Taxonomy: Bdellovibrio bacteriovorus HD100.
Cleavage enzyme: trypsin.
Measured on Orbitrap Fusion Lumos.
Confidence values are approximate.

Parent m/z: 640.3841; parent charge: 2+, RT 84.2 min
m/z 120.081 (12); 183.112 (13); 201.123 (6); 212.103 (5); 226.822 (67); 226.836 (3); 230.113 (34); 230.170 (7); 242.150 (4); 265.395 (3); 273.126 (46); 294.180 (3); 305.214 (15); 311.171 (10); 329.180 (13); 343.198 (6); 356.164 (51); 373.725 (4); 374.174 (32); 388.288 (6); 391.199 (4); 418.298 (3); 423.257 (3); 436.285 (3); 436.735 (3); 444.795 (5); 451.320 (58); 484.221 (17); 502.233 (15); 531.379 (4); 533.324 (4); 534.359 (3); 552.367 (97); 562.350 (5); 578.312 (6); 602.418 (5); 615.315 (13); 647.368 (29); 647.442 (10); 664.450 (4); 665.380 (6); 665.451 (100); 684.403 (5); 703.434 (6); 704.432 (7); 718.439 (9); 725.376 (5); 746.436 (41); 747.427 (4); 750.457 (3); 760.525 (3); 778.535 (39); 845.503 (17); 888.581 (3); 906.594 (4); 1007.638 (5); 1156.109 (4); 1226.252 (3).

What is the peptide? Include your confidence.
[+42.0106]-MVTQILTK[+304.2071]
P(correct): 99%

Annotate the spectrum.
665.45 y3+, 552.37 y2+, 451.32 y1+, 356.16 b3-H2O+, 273.13 b2+, 778.54 y4+, 230.11 internal TQ, 374.17 b3+, 484.22 b4-H2O+, 502.23 b4+, 305.21 cleaved tag, 183.11 internal VT-H2O, 329.18 internal VTQ, 615.32 b5+, 647.44 y3-H2O+, 311.17 internal VTQ-H2O, 201.12 internal VT, 343.20 internal TQI, 212.10 internal TQ-H2O, 444.80 y5-H2O++, 1007.64 y6+, 242.15 internal QI, 906.59 y5+, 888.58 y5-H2O+, 534.36 y2-H2O+, 760.53 y4-H2O+